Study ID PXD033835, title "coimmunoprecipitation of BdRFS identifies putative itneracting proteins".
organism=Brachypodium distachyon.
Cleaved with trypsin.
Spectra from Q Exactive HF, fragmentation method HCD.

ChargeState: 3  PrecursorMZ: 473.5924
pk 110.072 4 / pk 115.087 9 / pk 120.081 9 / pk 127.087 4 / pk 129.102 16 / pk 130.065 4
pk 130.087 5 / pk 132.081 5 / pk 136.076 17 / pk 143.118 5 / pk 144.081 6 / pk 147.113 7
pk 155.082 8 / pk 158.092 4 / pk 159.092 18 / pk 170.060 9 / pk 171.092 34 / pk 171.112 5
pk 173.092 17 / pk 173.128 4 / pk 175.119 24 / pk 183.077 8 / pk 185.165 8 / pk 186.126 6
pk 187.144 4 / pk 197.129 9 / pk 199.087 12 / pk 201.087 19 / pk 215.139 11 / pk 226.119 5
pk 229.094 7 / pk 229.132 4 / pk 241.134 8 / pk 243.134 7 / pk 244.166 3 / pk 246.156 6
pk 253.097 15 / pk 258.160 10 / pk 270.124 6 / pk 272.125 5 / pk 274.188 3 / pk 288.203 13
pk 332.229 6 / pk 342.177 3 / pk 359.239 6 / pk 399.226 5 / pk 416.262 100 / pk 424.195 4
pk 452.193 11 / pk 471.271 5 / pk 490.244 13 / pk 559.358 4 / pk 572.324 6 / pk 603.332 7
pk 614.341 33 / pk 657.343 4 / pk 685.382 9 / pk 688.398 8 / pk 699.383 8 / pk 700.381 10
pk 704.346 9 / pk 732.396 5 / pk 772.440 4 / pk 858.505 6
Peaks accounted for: {"159.092": "imm(W)", "129.102": "y1-H2O", "258.160": "a2", "688.398": "y6", "147.113": "y1", "858.505": "y8", "332.229": "y3", "471.271": "y9-H2O^2+", "130.087": "y1-NH3", "559.358": "y5"}
Peptide: WVSSTGIENIGKK (strong)
Mods: none
Calculated monoisotopic mass: 1417.7565 Da
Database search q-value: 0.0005
Neutral mass: 1417.755 Da
Residues the ladder does not order: W1-T5, G6-I7, N9-I10, G11-K12